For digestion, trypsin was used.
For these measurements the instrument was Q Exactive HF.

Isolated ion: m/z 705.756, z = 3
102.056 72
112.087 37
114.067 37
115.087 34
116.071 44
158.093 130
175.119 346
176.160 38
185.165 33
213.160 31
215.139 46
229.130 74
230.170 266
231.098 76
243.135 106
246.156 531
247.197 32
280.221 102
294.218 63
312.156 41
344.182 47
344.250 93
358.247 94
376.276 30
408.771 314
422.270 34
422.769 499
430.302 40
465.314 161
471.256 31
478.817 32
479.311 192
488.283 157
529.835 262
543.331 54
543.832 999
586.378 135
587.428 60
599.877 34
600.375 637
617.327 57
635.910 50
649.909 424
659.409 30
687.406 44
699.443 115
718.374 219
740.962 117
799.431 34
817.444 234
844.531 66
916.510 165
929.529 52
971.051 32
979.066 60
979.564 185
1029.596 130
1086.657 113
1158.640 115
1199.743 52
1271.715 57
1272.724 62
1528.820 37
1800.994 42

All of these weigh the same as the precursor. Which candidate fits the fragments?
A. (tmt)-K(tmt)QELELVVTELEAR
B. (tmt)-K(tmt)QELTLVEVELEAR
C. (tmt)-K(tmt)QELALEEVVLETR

Pick A, (tmt)-K(tmt)QELELVVTELEAR. Ion types: b and y; matched: 23 for A, 17 for B and 11 for C.

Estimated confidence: 0.99
Fragment ions:
| m/z | ion |
|---|---|
| 175.12 | y1 |
| 246.16 | y2 |
| 488.28 | y4 |
| 617.33 | y5 |
| 718.37 | y6 |
| 817.44 | y7 |
| 916.51 | y8 |
| 1029.60 | y9 |
| 1158.64 | y10 |
| 1271.72 | y11 |
| 1528.82 | y13 |
| 587.43 | b1 |
| 294.22 | b1 2+ |
| 358.25 | b2 2+ |
| 844.53 | b3 |
| 422.77 | b3 2+ |
| 479.31 | b4 2+ |
| 1086.66 | b5 |
| 543.83 | b5 2+ |
| 1199.74 | b6 |
| 600.38 | b6 2+ |
| 649.91 | b7 2+ |
| 699.44 | b8 2+ |
| 158.09 | y1-NH3 |
| 229.13 | y2-NH3 |
| 471.26 | y4-NH3 |
| 799.43 | y7-H2O |
| 740.96 | b9-H2O 2+ |
| 185.17 | LV-CO internal |
| 213.16 | LV internal |
| 215.14 | EL-CO internal |
| 231.10 | TE internal |
| 243.14 | EL internal |
| 344.18 | TEL internal |
| 102.06 | immonium E |
| 112.09 | immonium R-NH3 |
| 230.17 | cleaved tag |
| 1272.72 | y11 isotope |